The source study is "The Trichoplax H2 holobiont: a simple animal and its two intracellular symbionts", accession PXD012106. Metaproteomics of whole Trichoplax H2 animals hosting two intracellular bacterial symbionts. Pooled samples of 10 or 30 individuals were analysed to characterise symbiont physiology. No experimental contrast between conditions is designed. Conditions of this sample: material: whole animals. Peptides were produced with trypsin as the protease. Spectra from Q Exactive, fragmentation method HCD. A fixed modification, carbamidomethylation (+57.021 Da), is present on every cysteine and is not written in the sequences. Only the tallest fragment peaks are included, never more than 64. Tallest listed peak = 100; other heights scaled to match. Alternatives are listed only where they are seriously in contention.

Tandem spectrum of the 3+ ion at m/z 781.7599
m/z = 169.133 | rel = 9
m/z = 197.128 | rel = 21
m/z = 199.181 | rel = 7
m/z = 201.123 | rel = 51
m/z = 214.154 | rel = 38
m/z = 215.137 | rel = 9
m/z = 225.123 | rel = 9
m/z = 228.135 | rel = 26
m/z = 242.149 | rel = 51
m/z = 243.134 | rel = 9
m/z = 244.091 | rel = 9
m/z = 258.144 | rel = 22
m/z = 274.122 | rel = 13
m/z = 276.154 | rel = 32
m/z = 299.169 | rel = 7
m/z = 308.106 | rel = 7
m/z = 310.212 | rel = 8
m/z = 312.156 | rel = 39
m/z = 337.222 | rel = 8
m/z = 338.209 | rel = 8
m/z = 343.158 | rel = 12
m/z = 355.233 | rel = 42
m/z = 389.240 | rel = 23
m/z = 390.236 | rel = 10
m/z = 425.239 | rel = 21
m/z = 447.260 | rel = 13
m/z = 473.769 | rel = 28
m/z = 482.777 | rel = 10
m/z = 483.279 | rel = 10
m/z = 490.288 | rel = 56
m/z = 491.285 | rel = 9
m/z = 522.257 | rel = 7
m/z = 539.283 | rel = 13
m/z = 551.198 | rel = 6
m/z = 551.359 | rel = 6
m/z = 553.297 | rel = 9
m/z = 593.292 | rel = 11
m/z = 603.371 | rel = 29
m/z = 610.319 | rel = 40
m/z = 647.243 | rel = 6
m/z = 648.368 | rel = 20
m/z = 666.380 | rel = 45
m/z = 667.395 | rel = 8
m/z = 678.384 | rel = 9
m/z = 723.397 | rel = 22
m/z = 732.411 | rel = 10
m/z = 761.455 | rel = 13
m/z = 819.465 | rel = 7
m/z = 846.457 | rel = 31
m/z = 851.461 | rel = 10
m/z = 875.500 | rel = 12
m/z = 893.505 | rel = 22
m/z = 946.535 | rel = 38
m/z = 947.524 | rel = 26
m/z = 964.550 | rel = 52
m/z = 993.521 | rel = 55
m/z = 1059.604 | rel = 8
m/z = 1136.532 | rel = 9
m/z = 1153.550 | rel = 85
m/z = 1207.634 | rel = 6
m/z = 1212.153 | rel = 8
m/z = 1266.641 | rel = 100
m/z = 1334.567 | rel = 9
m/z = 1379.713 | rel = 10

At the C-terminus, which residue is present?
Lysine, symbol K.

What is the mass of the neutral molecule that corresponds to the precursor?
The m/z less the proton mass (1.00728), all multiplied by 3, is 2342.258 Da.

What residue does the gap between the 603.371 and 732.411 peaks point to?
A difference of 129.040 is observed; it matches glutamate (E), residue mass 129.043.

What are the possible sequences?
  QIIPVDLNAILCFNELTLEK: secure, 99%

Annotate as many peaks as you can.
276.15 [y2] | 389.24 [y3] | 490.29 [y4] | 603.37 [y5] | 732.41 [y6] | 846.46 [y7] | 993.52 [y8] | 1153.55 [y9] | 1266.64 [y10] | 1379.71 [y11] | 242.15 [b2] | 355.23 [b3] | 551.36 [b5] | 666.38 [b6] | 893.51 [b8] | 964.55 [b9] | 258.14 [y2-18] | 1136.53 [y9-17] | 225.12 [b2-17] | 337.22 [b3-18] | 338.21 [b3-17] | 648.37 [b6-18] | 761.46 [b7-18] | 875.50 [b8-18] | 946.54 [b9-18] | 947.52 [b9-17] | 1059.60 [b10-18] | 214.15 [a2] | 169.13 [internal PV-28] | 197.13 [internal PV] | 215.14 [internal LT] | 228.14 [internal LN] | 243.13 [internal EL] | 244.09 [internal NE] | 274.12 [internal LC] | 299.17 [internal LNA] | 308.11 [internal CF] | 310.21 [internal IPV] | 312.16 [internal PVD] | 343.16 [internal DLN] | 425.24 [internal IPVD] | 539.28 [internal PVDLN] | 610.32 [internal PVDLNA]

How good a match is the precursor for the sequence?
Against the calculated m/z of 781.7591, the error is +1.0 ppm.

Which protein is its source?
Trehalase (TRIADDRAFT_64009, B3RZE8, Trichoplax adhaerens), residues 335 to 354.

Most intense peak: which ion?
m/z 1266.641 is identified as y10, representing the last 10 residues (LCFNELTLEK), charge 1+.